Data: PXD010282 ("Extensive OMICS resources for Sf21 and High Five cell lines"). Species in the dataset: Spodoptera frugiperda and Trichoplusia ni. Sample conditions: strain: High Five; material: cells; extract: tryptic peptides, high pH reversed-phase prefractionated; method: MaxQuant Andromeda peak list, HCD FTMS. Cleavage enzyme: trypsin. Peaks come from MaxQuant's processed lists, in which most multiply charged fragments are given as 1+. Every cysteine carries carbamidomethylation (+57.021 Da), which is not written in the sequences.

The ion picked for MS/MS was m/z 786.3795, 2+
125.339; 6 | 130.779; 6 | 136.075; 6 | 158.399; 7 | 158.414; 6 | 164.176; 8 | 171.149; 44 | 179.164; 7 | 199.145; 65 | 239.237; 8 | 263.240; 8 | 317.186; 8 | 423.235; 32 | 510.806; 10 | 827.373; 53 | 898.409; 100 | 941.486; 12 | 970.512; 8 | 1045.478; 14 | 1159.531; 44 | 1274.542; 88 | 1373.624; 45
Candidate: VVVDNFASAMDFTR 0.99
Modifications: none | Molecular formula: C69H106N18O22S | Calculated mass: 1570.7450 Da | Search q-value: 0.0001 | Stretches of unproven order: S8-D11, F12-R14
What each peak is: 171.149 a2, 199.145 b2, 423.235 y3, 827.373 y7, 898.409 y8, 1045.478 y9, 1159.531 y10, 1274.542 y11, 1373.624 y12